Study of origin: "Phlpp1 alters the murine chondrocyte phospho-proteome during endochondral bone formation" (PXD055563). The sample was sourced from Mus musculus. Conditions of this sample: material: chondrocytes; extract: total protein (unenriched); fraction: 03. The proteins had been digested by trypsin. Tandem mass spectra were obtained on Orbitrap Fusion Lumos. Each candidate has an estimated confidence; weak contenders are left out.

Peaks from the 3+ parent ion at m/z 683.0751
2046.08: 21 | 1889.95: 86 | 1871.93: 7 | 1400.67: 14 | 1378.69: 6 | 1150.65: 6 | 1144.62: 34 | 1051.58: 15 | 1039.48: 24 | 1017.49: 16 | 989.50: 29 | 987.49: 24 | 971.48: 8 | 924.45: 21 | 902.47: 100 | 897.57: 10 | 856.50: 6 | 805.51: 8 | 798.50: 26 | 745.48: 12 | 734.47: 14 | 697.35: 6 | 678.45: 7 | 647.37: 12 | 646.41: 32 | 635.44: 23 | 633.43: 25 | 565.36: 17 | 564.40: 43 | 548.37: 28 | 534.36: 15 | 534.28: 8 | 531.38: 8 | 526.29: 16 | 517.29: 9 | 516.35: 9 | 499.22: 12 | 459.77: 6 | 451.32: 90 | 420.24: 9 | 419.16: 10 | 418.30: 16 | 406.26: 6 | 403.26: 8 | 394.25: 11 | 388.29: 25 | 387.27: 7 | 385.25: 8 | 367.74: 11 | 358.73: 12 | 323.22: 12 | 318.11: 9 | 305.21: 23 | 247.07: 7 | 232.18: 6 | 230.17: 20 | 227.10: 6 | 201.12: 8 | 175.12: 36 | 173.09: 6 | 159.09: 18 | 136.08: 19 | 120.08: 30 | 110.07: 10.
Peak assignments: 136.08: imm(Y), 305.21: cleaved tag, 318.11: AMD internal, 358.73: b4-H2O^2, 367.74: b4^2, 394.25: b5-H2O^2, 403.26: b5^2, 419.16: TAMD internal, 451.32: y1, 459.77: b6-H2O^2, 516.35: b2-H2O, 517.29: b7-H2O^2, 526.29: b7^2, 534.36: b2, 564.40: y2, 633.43: b3, 635.44: y3, 734.47: b4, 798.50: y4, 805.51: b5, 897.57: y5, 1051.58: b7, 1150.65: b8
Hits:
* K[TMTpro]TVTAMDVVYALK[TMTpro] - probable, 95%
* [TMTpro]-KTVTAMDVVYALK[TMTpro] - outside chance, 5%
Same sequence; the site is what is uncertain.
Order not shown by the fragments: K1-T2, M6-D7